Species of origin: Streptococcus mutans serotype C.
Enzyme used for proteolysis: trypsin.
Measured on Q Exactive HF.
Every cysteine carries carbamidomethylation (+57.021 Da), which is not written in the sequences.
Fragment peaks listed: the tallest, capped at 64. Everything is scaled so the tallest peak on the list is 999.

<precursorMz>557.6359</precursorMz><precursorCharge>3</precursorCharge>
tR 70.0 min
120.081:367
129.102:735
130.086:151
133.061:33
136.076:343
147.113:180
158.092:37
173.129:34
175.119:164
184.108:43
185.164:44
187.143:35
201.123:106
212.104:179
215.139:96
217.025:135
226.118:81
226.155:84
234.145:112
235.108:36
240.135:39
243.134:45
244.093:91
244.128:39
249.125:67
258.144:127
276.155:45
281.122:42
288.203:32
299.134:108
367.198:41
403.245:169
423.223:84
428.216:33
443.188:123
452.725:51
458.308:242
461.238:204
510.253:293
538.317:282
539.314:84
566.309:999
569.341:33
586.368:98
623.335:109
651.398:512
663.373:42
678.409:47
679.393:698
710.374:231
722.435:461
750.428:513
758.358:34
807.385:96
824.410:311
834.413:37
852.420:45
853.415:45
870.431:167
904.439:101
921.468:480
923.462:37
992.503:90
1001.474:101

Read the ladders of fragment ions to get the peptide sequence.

Neutral mass 1669.886 Da (precursor m/z 557.6359, 3+).

Starting from water plus a proton (19.018), the y series reads from the C-terminus:
y1 147.113: +128.095 = K
y2 276.155: +129.042 = E
y3 423.223: +147.068 = F
y4 510.253: +87.030 = S
y5 623.335: +113.082 = L/I
y6 710.374: +87.039 = S
y7 824.410: +114.036 = N
y8 921.468: +97.058 = P
y9 992.503: +71.035 = A
How far from the last y ion to MH+? 678.39 = an unresolved gap

b ladder as read from the N-terminus, with a proton (1.007) as the base:
b? 403.245: +402.238 = an unresolved gap
b? 566.309: +163.064 = Y
b? 679.393: +113.084 = L/I
b? 750.428: +71.035 = A

That gives (402.238 Da)YLAPNSLSFEK; these steps do not settle the rest. I and L are not distinguished.

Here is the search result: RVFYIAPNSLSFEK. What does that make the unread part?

The gap of 402.238 is RVF, calculated 402.238.
Whole peptide: calculated 1669.883 Da, measured 1669.886.

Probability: 99%
Annotated peaks: 566.309 b4, 129.102 y1-H2O, 679.393 b5, 750.428 b6, 651.398 a5, 921.468 y8, 722.435 a6, 120.081 b2-NH3++, 136.076 immonium Y, 824.410 y7, 510.253 y4, 538.317 a4, 710.374 y6, 461.238 y8++, 147.113 y1, 212.104 int(PN), 403.245 b3, 130.086 y1-NH3, 258.144 y2-H2O, 623.335 y5, 299.134 int(PNS), 201.123 int(SL), 904.439 y8-NH3, 807.385 y7-NH3, 992.503 y9, 423.223 y3, 452.725 y8-NH3++, 276.155 y2, 184.108 int(PN-CO), 281.122 int(PNS-H2O), 235.108 int(SF), 173.129 int(SL-CO)